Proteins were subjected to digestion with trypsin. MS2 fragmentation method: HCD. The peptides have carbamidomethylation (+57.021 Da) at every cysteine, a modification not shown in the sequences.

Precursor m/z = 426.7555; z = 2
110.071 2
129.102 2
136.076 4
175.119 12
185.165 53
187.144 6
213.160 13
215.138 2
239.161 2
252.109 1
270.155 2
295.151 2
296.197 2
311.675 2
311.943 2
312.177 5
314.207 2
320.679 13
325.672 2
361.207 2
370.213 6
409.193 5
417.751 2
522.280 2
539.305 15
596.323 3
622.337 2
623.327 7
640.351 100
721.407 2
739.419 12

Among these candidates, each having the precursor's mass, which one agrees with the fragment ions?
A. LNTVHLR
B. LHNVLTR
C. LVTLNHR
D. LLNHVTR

LVTLNHR, candidate C. Per candidate, the matched b and y ions number 3 for A, 3 for B, 10 for C and 3 for D.

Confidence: 98%
Fragment matches:
  640.351 y5
  185.165 a2
  539.305 y4
  213.160 b2
  320.679 y5^2
  739.419 y6
  175.119 y1
  623.327 y5-NH3
  370.213 y6^2
  187.144 internal-TL-CO
  312.177 y2
  409.193 y3-NH3
  622.337 y5-H2O
  110.071 imm(H)
  314.207 b3
  361.207 y6-H2O^2
  417.751 parent-H2O^2
  296.197 b3-H2O
  215.138 internal-TL
  721.407 y6-H2O
  522.280 y4-NH3
  270.155 y4^2
  311.675 y5-H2O^2
  295.151 y2-NH3
  252.109 internal-NH